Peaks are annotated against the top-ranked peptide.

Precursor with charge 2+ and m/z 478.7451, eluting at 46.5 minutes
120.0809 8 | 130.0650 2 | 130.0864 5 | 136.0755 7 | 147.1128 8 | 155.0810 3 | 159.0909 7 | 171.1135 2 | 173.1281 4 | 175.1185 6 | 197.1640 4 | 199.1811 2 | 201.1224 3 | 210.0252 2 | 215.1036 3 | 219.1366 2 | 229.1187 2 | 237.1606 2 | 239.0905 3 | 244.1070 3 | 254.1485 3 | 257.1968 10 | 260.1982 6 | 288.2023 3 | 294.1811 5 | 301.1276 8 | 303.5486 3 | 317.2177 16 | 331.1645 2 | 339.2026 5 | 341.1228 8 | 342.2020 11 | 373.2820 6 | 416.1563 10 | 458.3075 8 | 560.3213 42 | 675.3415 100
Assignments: y1+ +K (147.1128); y2+ +L (260.1982); y3+ +G (317.2177); y5+ +GW (560.3213); y6+ +D (675.3415); y1-NH3+ (130.0864); a2+ (155.0810); a3+ (254.1485); AV internal (171.1135); VD internal (215.1036); GW internal (244.1070); GWG internal (301.1276); DGWG internal (416.1563); imm. W (159.0909)
Possible peptides:
#1 [Gln->pyro-Glu]-QAVDGWGLK (prob. 99%)
PTMs: cyclisation to pyroglutamate on the N-terminus
Cleavages seen: 5 of 8
Neutral mass: 955.476 Da

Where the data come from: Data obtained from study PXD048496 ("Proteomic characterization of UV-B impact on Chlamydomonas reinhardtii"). The sample was sourced from Chlamydomonas reinhardtii. Sample conditions: material: cells, membrane-enriched pellet; treatment: control (UV-B blocked); time: 16 h; medium: High Salt Medium. Proteins were subjected to digestion with trypsin. Mass spectrometer: Q Exactive HF.